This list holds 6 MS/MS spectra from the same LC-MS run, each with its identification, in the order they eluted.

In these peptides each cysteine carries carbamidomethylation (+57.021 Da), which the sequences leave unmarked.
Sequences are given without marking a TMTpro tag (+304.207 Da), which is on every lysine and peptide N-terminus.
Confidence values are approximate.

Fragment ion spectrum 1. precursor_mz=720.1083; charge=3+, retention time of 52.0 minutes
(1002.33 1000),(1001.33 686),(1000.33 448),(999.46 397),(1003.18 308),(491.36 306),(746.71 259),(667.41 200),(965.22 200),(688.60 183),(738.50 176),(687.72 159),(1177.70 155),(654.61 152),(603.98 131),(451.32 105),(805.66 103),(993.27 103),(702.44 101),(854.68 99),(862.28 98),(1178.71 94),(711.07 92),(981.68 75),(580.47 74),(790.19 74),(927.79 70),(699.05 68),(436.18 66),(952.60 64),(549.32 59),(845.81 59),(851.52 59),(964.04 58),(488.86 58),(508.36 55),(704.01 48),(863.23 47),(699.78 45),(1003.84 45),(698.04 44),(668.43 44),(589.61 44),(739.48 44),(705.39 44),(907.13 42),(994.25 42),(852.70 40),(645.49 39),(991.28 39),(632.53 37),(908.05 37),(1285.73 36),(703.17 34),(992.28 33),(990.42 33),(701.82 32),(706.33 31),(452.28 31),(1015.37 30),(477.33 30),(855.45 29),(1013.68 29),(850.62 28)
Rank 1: MIKPQTLASEK
Estimated confidence: near certain, 99%
Lower-ranked matches: -
Bonds covered: 9 of 10 | Order not shown by the fragments: P4-Q5
Labelled peaks: 451.32: y1 +K; 667.41: y3 +SE; 738.50: y4 +A; 851.52: y5 +L; 952.60: y6 +T; 1177.70: y8 +PQ; 589.61: y8++; 805.66: y9++ +K; 862.28: y10++ +I; 549.32: b2 +MI; 981.68: b3 +K; 491.36: b3++; 603.98: b5++ +PQ; 654.61: b6++ +T; 711.07: b7++ +L; 746.71: b8++ +A; 790.19: b9++ +S; 854.68: b10++ +E; 702.44: b7-NH3++ or b7-H2O++; 452.28: y1 M+1; 668.43: y3 M+1; 739.48: y4 M+1; 852.70: y5 M+1; 1178.71: y8 M+1

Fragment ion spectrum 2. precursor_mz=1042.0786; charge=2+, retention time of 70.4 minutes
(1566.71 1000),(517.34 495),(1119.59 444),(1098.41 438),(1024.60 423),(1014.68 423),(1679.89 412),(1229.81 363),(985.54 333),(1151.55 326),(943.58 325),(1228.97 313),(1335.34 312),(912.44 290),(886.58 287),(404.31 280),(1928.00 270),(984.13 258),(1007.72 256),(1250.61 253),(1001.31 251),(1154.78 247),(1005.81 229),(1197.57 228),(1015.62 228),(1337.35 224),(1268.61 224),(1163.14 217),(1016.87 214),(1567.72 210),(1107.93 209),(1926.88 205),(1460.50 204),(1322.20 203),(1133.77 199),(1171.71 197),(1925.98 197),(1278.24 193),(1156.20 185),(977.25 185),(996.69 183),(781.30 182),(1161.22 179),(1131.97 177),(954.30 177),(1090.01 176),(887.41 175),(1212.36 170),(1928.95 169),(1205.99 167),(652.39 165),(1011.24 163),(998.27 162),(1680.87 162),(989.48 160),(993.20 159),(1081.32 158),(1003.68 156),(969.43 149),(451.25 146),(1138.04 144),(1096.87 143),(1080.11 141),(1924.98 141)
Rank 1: VLPSNAVWMENSK
Estimated confidence: near certain, 99%
Lower-ranked matches: -
Bonds covered: 9 of 12 | Order not shown by the fragments: P3-N5, N11-S12
Labelled peaks: 451.25: y1 +K; 652.39: y3 +NS; 781.30: y4 +E; 912.44: y5 +M; 1098.41: y6 +W; 1197.57: y7 +V; 1268.61: y8 +A; 1566.71: y11 +PSN; 1679.89: y12 +L; 404.31: b1 +V; 517.34: b2 +L; 886.58: b6; 985.54: b7 +V; 1171.71: b8 +W; 1250.61: y8-H2O; 887.41: b6 M+1; 1567.72: y11 M+1; 1680.87: y12 M+1

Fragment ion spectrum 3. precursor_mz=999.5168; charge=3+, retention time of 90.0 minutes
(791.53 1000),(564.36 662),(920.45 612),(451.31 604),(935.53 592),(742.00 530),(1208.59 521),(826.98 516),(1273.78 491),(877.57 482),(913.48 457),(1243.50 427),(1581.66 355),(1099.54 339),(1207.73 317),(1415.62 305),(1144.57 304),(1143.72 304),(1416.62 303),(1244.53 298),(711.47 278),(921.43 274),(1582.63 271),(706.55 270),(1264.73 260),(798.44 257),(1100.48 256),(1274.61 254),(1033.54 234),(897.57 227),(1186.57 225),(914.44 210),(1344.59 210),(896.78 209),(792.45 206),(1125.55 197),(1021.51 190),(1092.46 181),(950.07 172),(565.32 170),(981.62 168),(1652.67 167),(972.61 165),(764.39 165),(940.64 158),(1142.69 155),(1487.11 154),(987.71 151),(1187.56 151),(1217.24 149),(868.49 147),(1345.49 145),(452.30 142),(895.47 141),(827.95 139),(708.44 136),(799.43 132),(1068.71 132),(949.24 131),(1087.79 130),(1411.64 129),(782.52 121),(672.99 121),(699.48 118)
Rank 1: VSCLGVTADGM(+15.99)AVATGSWDSFLK
Estimated confidence: near certain, 99%
Lower-ranked matches: -
Bonds covered: 17 of 22 | Order not shown by the fragments: V1-L4, G5-V6, G10-M11
Labelled peaks: 451.31: y1 +K; 564.36: y2 +L; 711.47: y3 +F; 798.44: y4 +S; 913.48: y5 +D; 1099.54: y6 +W; 1186.57: y7 +S; 1243.50: y8 +G; 1344.59: y9 +T; 672.99: y9++; 1415.62: y10 +A; 708.44: y10++; 764.39: b4; 920.45: b6 +GV; 1021.51: b7 +T; 1092.46: b8 +A; 1207.73: b9 +D; 1411.64: b11 +GM(+15.99); 706.55: b11++; 742.00: b12++ +A; 1581.66: b13 +V; 791.53: b13++; 1652.67: b14 +A; 826.98: b14++; 877.57: b15++ +T; 1143.72: b20++; 1217.24: b21++ +F; 1273.78: b22++ +L; 782.52: b13-H2O++; 868.49: b15-H2O++; 940.64: b17-H2O++; 1033.54: b18-H2O++; 895.47: y14++ or y5-H2O; 1264.73: b22-H2O++ or b10; 452.30: y1 M+1; 565.32: y2 M+1; 799.43: y4 M+1; 914.44: y5 M+1; 921.43: b6 M+1; 1100.48: y6 M+1; 1187.56: y7 M+1; 1244.53: y8 M+1; 1345.49: y9 M+1; 1416.62: y10 M+1; 1582.63: b13 M+1

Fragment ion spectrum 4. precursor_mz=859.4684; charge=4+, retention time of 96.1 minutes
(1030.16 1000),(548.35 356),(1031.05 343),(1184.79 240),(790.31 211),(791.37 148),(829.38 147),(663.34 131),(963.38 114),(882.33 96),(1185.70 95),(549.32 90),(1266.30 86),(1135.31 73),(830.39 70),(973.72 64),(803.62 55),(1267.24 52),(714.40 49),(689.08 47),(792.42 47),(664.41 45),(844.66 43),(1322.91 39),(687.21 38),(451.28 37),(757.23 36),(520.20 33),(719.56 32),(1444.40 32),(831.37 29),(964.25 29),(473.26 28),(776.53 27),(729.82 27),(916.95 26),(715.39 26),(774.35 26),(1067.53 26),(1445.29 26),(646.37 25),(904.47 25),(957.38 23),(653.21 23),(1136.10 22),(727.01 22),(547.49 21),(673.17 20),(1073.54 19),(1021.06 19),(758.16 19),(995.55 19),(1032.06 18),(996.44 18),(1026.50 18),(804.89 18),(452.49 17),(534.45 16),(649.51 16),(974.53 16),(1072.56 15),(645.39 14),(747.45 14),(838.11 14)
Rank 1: VVSM(+15.99)DENFHPLNELIPLVYIQDPK
Estimated confidence: very likely, 90%
Lower-ranked matches: -
Bonds covered: 10 of 23 | Order not shown by the fragments: V1-E13, P16-L17
Labelled peaks: 451.28: y1 +K; 548.35: y2 +P; 663.34: y3 +D; 904.47: y5 +IQ; 1067.53: y6 +Y; 689.08: y9++ +PLV; 916.95: b13++; 973.72: b14++ +L; 1030.16: b15++ +I; 1135.31: b17++ +PL; 1184.79: b18++ +V; 1266.30: b19++ +Y; 1322.91: b20++ +I; 1444.40: b22++ +QD; 646.37: y3-NH3; 774.35: y4-NH3; 963.38: b6-H2O; 549.32: y2 M+1; 664.41: y3 M+1; 964.25: b6-H2O M+1

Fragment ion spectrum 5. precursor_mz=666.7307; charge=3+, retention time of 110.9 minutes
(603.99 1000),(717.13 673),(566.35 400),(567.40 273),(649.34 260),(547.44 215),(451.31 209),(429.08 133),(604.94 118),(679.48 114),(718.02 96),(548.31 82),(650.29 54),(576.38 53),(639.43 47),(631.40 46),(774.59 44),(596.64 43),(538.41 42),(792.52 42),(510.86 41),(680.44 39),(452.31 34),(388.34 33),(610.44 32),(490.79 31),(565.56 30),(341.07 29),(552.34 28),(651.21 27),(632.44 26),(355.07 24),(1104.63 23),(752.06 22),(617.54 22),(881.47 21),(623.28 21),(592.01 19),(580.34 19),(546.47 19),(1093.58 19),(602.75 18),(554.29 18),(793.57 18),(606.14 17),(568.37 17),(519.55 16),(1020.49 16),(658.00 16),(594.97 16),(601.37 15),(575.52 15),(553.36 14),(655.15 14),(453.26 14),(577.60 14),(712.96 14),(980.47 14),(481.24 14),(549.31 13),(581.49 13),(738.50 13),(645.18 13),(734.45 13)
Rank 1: NAVDEFLLLLDK
Estimated confidence: near certain, 99%
Lower-ranked matches: -
Bonds covered: 6 of 11 | Order not shown by the fragments: N1-F6
Labelled peaks: 451.31: y1 +K; 566.35: y2 +D; 679.48: y3 +L; 792.52: y4 +L; 490.79: b6++; 547.44: b7++ +L; 603.99: b8++ +L; 717.13: b10++ +LL; 538.41: b7-H2O++; 452.31: y1 M+1; 680.44: y3 M+1; 793.57: y4 M+1

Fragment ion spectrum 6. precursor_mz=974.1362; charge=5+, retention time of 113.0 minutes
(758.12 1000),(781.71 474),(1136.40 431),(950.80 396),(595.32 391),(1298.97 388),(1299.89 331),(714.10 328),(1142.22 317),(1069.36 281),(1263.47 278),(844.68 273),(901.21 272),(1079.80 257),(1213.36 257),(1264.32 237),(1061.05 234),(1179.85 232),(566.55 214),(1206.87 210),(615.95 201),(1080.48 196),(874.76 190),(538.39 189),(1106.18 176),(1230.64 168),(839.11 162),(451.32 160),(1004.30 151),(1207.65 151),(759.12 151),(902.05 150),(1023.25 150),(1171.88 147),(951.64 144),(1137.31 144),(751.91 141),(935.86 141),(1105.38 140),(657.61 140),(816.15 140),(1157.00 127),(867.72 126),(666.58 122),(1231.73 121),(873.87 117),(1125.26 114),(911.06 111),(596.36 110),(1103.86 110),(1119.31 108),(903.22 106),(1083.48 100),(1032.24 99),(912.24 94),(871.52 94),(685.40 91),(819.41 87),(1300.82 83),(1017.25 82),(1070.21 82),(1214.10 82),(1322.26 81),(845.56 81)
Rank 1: AIAANEADAVTLDAGLVYDAYLAPNNLKPVVAEFYGSK
Estimated confidence: very likely, 90%
Lower-ranked matches: -
Bonds covered: 9 of 37 | Order not shown by the fragments: A1-V10, T11-V17, Y18-A20, P24-Y35
Labelled peaks: 451.32: y1 +K; 538.39: y2 +S; 595.32: y3 +G; 1136.40: y15++; 1171.88: y16++ +A; 1230.64: b10; 950.80: b17++; 1125.26: b20++ +YDA; 1206.87: b21++ +Y; 1263.47: b22++ +L; 1298.97: b23++ +A; 596.36: y3 M+1; 1231.73: b10 M+1

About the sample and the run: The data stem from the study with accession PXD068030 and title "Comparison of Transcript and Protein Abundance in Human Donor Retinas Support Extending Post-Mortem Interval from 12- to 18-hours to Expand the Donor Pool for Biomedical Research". Source species: Homo sapiens. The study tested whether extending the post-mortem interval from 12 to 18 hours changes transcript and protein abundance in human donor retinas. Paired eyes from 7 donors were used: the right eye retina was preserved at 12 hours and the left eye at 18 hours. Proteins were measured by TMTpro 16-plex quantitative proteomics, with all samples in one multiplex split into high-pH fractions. The digesting enzyme was trypsin. Setup: Orbitrap Eclipse, CID. Fragment masses are of low resolution, good to about 0.5 m/z.